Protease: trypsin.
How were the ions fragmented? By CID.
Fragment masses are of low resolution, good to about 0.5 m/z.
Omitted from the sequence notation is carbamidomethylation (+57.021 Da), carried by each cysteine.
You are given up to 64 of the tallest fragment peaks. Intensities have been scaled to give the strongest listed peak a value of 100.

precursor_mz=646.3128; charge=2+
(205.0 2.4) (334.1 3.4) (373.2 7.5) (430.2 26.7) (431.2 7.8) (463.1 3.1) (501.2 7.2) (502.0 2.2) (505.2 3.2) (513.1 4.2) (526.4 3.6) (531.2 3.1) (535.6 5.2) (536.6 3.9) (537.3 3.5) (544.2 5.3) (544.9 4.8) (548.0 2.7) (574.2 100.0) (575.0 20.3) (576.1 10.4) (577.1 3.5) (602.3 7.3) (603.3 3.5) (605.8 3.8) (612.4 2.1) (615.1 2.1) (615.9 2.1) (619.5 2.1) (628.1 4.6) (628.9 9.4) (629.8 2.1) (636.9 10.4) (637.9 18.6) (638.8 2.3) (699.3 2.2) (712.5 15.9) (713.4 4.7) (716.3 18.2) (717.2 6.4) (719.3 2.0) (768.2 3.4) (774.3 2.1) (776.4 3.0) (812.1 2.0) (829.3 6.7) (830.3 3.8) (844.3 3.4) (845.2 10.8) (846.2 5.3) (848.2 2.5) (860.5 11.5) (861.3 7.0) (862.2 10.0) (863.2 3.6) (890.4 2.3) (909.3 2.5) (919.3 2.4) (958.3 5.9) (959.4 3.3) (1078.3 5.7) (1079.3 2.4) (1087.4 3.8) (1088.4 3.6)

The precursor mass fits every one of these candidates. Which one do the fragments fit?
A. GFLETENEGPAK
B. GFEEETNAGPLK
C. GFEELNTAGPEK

Choose C, GFEELNTAGPEK. The counts of b and y ions that match are 7 for A, 7 for B and 15 for C.

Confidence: confident, 99%
Labelled peaks: [(205.0, "b2"), (334.1, "b3"), (373.2, "y3"), (430.2, "y4"), (431.2, "y4 13C"), (463.1, "b4"), (501.2, "y5"), (544.2, "y10 2+"), (602.3, "y6"), (603.3, "y6 13C"), (699.3, "y7-NH3"), (716.3, "y7"), (717.2, "y7 13C"), (774.3, "b7-NH3"), (829.3, "y8"), (830.3, "y8 13C"), (844.3, "b8-H2O"), (845.2, "b8-NH3"), (846.2, "b8-NH3 13C"), (862.2, "b8"), (863.2, "b8 13C"), (919.3, "b9"), (1087.4, "y10")]